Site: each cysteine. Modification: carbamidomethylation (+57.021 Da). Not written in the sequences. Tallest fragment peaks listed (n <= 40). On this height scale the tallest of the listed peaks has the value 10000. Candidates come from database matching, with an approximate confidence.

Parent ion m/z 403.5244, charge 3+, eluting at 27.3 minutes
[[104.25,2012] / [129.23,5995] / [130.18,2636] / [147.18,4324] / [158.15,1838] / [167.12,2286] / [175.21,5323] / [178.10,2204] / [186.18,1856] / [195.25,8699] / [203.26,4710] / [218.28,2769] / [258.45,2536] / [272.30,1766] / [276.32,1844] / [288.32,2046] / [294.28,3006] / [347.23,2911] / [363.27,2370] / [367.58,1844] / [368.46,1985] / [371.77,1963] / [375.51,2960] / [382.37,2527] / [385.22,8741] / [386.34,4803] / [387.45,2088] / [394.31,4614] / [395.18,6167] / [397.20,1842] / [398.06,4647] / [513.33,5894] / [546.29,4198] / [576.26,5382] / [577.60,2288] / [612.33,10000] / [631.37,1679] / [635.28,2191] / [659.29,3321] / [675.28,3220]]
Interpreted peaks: {"y1": 147.18, "y2": 294.28, "y5^2": 347.23, "b5": 631.37, "b6^2": 394.31, "y1-H2O": 129.23, "y2-H2O": 276.32}
Top hit: KEEEDRQM[Oxidation]K
Match confidence: very likely
Theoretical neutral mass: 1207.5503 Da
Bonds covered: 5 of 8
Organism: Mus musculus

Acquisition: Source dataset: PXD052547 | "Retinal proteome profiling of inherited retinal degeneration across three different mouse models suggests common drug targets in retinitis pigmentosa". Organism: Mus musculus. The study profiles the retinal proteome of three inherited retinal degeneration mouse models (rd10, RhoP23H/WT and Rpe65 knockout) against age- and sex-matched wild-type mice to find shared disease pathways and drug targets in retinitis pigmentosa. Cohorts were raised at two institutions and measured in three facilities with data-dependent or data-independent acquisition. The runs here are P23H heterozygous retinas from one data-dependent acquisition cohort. Sample details: material: retina; genotype: RhoP23H/WT heterozygous; health: retinitis pigmentosa model (autosomal dominant). Digestion enzyme: trypsin. Acquisition: HCD on Orbitrap Fusion Lumos. The fragment scans are low resolution (about ±0.5 m/z).